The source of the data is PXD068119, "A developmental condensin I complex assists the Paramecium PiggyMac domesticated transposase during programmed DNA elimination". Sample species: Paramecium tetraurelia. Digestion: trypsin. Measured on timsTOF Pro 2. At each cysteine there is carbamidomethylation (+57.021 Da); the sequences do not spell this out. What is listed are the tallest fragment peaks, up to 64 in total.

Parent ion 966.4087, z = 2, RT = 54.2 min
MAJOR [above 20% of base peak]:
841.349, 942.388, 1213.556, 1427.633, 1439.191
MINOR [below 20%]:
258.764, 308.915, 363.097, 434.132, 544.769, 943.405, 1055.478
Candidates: {"CSDAADVSALTSANCFDK": "very likely"}
Precursor error: -0.4 ppm; Intensity explained: 76%; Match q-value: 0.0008; Source protein: Mini antigen (GSPATT00009130001, A0CPM1); Position in protein: 216-233; Protein's organism: Paramecium tetraurelia; Precursor neutral mass: 1930.803 Da
Matched peaks: 363.097 is b3 | 434.132 is b4 | 841.349 is y7 | 942.388 is y8 | 1055.478 is y9 | 1213.556 is y11 | 1427.633 is y13